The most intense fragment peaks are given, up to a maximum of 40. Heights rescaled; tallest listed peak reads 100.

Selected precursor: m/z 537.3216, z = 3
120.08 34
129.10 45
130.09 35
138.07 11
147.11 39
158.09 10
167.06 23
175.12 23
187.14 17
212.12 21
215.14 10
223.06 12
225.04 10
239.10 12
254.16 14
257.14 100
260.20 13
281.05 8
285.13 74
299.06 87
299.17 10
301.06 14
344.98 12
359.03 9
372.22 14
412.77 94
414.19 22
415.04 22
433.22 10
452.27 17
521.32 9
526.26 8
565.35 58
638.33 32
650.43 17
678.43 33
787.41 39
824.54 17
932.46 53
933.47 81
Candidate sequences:
1. KMQGILDPRPTIIK: 0.90
Modifications: none | Elemental formula: C72H128N20O19S | Precursor mass error: +2.8 ppm | Backbone bonds with an ion: 4 of 13 | From protein: Gephyrin (Gphn, Q8BUV3) | Protein's organism: Mus musculus | Measured neutral mass: 1608.943 Da | Stretches of unproven order: K1-D7, P8-T11
Peak identities: 412.77 is y7^2+, 129.10 is y1-H2O, 147.11 is y1, 130.09 is y1-NH3, 824.54 is y7, 187.14 is y3^2+, 260.20 is y2

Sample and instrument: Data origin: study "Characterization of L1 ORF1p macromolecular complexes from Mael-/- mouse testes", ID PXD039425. Sampled organism(s): Mus musculus. Recorded for this sample: strain: C57BL/6; material: testis extract; genotype: Mael knockout; time: 3 months of age; treatment: anti-ORF1p immunoprecipitation; rnase treatment: none. Proteins were cut into peptides with trypsin. Instrument and fragmentation method: Q Exactive, HCD.